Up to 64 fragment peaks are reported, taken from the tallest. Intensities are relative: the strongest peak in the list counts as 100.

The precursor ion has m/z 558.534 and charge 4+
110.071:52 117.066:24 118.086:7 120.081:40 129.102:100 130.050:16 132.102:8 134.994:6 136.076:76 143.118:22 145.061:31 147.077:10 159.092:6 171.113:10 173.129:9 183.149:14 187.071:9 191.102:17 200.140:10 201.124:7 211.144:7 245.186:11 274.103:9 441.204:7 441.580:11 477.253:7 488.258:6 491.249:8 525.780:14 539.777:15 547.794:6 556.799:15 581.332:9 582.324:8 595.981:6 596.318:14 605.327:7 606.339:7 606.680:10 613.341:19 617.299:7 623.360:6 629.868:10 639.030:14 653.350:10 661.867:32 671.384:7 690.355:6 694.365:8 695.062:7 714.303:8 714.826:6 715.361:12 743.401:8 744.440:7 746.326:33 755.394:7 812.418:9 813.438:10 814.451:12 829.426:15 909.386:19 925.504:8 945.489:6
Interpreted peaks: {"132.102": "y1 +I", "245.186": "y2 +L", "813.438": "y6", "556.799": "y9^2 +EAV", "613.341": "y10^2 +L", "661.867": "y11^2 +P", "441.580": "y11^3", "743.401": "y12^2 +Y", "829.426": "y14^2 +GD", "595.981": "y15^3 +K", "653.350": "y17^3 +TA", "715.361": "y19^3 +GE", "145.061": "b2 +SG", "274.103": "b3 +E", "746.326": "b8", "909.386": "b9 +Y", "617.299": "b17^3", "547.794": "y9-H2O^2", "629.868": "y11-CH4SO^2", "117.066": "a2", "143.118": "internal AV-CO", "171.113": "internal AV", "183.149": "internal PL-CO", "187.071": "internal GE", "200.140": "internal AK", "211.144": "internal PL", "110.071": "imm H", "136.076": "imm Y"}
Putative peptide: SGETAKGDYPLEAVRM[Oxidation]QHLI, 0.99
Modifications: oxidation on M16 | Molecular formula: C96H155N27O32S | Calculated monoisotopic mass: 2230.1052 Da | Bond coverage: 13 of 19 | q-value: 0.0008 | Species: Homo sapiens

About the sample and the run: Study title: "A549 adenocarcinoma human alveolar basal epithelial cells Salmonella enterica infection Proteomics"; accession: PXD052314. Species in the dataset: Escherichia coli and Homo sapiens. Recorded for this sample: strain: A549; material: cells. A protease was not used on the sample before the peptides were measured. Spectra from Orbitrap Exploris 480, fragmentation method HCD.